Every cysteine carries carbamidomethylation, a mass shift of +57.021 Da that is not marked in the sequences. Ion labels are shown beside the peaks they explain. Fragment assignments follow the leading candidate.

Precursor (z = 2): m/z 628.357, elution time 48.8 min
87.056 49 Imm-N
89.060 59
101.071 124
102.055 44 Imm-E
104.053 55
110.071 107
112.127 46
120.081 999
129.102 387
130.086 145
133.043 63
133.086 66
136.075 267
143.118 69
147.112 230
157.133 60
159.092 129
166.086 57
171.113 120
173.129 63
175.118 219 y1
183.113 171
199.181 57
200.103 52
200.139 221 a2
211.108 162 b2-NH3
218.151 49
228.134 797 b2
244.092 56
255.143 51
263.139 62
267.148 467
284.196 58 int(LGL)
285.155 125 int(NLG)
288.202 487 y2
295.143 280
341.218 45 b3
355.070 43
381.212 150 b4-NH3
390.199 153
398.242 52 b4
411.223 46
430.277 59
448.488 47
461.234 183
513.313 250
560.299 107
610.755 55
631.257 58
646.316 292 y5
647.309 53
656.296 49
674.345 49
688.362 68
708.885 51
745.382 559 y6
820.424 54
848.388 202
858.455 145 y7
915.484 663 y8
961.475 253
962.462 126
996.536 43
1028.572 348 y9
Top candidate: LNLGLVNEDIR
P(correct): 99%
PTMs: none; Intensity explained: 41%; Protein match: Guanine nucleotide exchange protein SMCR8 (Smcr8, Q3UMB5); Observed mass: 1254.699 Da

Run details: The sample was taken from Mus musculus. Sample details: medium: heavy lysine (13C6-lysine) diet. Enzyme: trypsin. The peptide ions were fragmented by HCD; the mass spectrometer was Q Exactive.